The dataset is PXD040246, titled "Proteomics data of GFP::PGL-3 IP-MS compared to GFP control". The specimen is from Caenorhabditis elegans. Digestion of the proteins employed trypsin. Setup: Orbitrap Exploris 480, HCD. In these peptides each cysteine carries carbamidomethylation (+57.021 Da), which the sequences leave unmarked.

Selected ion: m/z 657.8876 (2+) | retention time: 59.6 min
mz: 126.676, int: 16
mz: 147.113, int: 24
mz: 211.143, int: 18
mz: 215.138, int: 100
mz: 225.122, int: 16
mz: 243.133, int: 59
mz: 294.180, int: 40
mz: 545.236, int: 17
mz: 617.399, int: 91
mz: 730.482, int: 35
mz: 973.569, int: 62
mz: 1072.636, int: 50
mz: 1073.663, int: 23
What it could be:
1. ELVDQLPIIFK - very strong, 99%
Intensity explained: 90%
Bonds covered: 6 of 10
Protein: Tubulin-specific chaperone D (tbcd-1, Q19493)
Organism: Caenorhabditis elegans
Residues the ladder does not order: E1-L2, D4-Q5, P7-I9
Ion assignments: {"147.113": "y1", "294.180": "y2", "617.399": "y5", "730.482": "y6", "973.569": "y8", "1072.636": "y9", "243.133": "b2", "225.122": "b2-H2O", "215.138": "a2", "211.143": "internal LP"}